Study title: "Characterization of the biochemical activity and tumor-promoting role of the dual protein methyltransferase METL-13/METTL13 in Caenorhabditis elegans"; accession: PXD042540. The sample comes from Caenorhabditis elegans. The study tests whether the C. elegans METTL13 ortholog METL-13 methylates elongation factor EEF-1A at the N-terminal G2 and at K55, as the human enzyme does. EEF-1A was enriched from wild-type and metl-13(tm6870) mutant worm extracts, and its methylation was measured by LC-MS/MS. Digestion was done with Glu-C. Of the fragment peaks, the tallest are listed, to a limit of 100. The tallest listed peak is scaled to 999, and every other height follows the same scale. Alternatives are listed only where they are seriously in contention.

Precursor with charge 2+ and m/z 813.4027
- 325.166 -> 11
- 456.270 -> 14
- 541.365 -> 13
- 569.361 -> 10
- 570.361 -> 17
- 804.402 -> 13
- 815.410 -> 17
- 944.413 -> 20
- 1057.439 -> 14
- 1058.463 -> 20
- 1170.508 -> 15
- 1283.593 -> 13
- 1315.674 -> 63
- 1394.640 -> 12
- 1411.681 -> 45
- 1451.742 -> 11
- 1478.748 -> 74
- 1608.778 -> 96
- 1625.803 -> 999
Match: LTQLLNNM[Oxidation]RSQYE [confident, 99%]
PTMs: oxidation on M8
Elemental formula: C68H112N20O24S
Precursor error: +1.8 ppm
Explained intensity: 18%
Bond coverage: 6 of 12
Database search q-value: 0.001
Neutral mass: 1624.791 Da
Marked peaks:
a5: 541.365
b5: 569.361
precursor-H2O++: 804.402
y8: 1057.439
y9: 1170.508
y10: 1283.593
b11: 1315.674
y11-NH3: 1394.640
y11: 1411.681
b12: 1478.748